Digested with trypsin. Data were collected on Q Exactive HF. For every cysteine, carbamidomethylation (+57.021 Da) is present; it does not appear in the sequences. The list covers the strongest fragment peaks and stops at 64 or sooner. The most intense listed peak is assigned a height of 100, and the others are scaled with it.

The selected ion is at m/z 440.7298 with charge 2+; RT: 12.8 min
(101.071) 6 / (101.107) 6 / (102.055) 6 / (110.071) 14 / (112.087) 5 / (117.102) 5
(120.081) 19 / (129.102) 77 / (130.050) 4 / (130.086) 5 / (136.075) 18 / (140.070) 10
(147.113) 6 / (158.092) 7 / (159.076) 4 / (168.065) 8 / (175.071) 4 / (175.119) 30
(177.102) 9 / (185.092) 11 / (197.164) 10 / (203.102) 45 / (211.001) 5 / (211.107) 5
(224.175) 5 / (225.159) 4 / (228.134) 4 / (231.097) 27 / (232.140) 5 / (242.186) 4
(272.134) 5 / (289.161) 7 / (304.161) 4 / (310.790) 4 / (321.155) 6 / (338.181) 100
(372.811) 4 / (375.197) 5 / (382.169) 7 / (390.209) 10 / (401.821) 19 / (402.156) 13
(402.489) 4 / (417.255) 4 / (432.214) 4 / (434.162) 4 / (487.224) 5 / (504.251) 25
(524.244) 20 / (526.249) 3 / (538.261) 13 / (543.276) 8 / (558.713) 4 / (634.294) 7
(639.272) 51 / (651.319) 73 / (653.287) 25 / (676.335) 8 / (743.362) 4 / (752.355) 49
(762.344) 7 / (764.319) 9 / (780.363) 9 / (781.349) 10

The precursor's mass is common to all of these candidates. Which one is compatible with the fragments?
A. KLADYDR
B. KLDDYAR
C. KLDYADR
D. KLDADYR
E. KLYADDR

D, namely KLDADYR. Matched b and y ions by option: 4 for A, 5 for B, 5 for C, 7 for D and 4 for E.

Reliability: 99%
Annotation: 101.107 = a1 | 112.087 = imm R-NH3 | 136.075 = imm Y | 158.092 = y1-NH3 | 175.119 = y1 | 224.175 = b2-H2O | 225.159 = b2-NH3 | 242.186 = b2 | 321.155 = y2-NH3 | 338.181 = y2 | 432.214 = precursor-NH3²⁺ | 524.244 = y4 | 526.249 = b5-NH3 | 543.276 = b5 | 639.272 = y5 | 752.355 = y6
Probably mixed in: VQDYAER/2 at m/z 440.71, with 228.134 = b2 | 304.161 = y2 | 375.197 = y3 | 538.261 = y4 | 653.287 = y5 | 781.349 = y6